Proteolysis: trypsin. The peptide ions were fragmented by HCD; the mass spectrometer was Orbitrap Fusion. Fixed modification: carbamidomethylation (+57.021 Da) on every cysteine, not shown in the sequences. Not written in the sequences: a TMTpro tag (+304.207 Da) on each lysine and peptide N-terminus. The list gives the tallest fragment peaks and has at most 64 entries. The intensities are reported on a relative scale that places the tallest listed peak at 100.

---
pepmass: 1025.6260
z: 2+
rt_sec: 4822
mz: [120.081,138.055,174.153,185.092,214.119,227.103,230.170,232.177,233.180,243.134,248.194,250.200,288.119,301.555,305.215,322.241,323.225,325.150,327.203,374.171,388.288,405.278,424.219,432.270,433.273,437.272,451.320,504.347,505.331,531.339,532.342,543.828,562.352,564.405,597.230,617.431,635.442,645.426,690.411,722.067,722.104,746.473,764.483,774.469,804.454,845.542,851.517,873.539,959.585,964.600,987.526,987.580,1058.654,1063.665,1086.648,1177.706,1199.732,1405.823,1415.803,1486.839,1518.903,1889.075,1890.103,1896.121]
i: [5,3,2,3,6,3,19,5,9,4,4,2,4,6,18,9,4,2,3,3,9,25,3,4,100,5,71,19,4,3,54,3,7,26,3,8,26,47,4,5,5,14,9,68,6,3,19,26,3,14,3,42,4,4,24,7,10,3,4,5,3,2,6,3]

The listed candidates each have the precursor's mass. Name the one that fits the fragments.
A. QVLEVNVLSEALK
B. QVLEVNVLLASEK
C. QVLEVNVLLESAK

A, namely QVLEVNVLSEALK. Per candidate, the matched b and y ions number 20 for A, 15 for B and 15 for C.

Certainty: 99%
Annotated peaks: y1 (451.320); y2 (564.405); y3 (635.442); y4 (764.483); y5 (851.517); y6 (964.600); y7 (1063.665); y8 (1177.706); y10 (1405.823); y11 (1518.903); b1 (433.273); b2 (532.342); b3 (645.426); b4 (774.469); b5 (873.539); b6 (987.580); b7 (1086.648); b8 (1199.732); b10 (1415.803); b11 (1486.839); y4-H2O (746.473); a1 (405.278); a2 (504.347); a3 (617.431); a5 (845.542); a6 (959.585); a7 (1058.654); VN internal (214.119); LE internal (243.134); SEA internal (288.119); NVL internal (327.203); cleaved tag (305.215)